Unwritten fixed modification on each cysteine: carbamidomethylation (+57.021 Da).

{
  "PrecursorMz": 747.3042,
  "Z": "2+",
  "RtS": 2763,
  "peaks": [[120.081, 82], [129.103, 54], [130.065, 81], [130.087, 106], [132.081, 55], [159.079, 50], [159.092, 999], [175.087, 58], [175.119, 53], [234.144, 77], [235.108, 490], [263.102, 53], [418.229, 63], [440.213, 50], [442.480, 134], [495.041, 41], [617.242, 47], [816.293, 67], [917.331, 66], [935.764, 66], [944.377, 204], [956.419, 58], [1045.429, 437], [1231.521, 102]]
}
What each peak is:
120.081 Imm-F
129.103 y1-H2O
130.087 y1-NH3
159.092 Imm-W
234.144 y2
235.108 a2
263.102 b2
418.229 y4
944.377 y8
1045.429 y9
1231.521 y10
Best hit: DFWTSQCEPSSK + a sodium ion in place of a proton (+21.982 Da) (site open) [40%]
Observed mass: 1492.594 Da

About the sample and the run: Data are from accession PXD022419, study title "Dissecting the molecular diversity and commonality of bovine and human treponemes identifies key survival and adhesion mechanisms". Sample conditions: material: cell pellet. Proteolysis: trypsin. Instrument for these spectra: Q Exactive.